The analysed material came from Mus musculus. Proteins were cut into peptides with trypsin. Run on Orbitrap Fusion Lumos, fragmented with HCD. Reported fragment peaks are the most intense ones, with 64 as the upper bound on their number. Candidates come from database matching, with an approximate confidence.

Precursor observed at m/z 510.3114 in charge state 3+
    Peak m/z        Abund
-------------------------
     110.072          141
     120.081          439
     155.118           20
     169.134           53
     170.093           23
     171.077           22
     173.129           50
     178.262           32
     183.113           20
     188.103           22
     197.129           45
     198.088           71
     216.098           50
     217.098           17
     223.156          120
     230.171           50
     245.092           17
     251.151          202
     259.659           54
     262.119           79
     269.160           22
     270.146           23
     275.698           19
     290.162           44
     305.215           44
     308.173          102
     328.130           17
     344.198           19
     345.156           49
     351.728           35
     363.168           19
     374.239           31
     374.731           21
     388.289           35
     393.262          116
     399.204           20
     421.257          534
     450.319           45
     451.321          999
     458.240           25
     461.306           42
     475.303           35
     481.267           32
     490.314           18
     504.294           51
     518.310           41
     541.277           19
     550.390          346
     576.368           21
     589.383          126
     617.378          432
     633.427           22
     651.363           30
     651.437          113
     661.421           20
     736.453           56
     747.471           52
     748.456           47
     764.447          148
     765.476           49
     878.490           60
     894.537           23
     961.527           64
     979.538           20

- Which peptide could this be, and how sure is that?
  HLGLPVFNTVK(+304.21) - 99%

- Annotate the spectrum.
  110.072: immonium H, 120.081: immonium F, 169.134: internal PV-CO, 188.103: internal NT-CO, 197.129: internal PV, 198.088: internal NT-H2O, 216.098: internal NT, 223.156: a2, 251.151: b2, 259.659: b5++, 262.119: internal FN, 275.698: y2++, 290.162: b3-H2O, 305.215: whole tag, 308.173: b3, 344.198: internal PVF, 345.156: internal FNT-H2O, 363.168: internal FNT, 374.239: y4-H2O++, 374.731: y4-NH3++, 393.262: a4, 421.257: b4, 451.321: y1, 458.240: internal PVFN, 481.267: b9-H2O++, 490.314: a5, 518.310: b5, 550.390: y2, 589.383: a6, 617.378: b6, 633.427: y3-H2O, 651.437: y3, 736.453: a7, 747.471: y4-H2O, 748.456: y4-NH3, 764.447: b7, 765.476: y4, 878.490: b8, 894.537: y5-H2O, 961.527: b9-H2O, 979.538: b9

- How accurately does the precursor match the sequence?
  The error is +1.7 ppm relative to the theoretical m/z of 510.3105.

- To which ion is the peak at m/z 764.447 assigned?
  m/z 764.447 is due to b7, that is, the first 7 residues (HLGLPVF), charge 1+.

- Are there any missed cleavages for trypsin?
  Zero.

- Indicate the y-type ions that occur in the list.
  y1, y2, y3 and y4.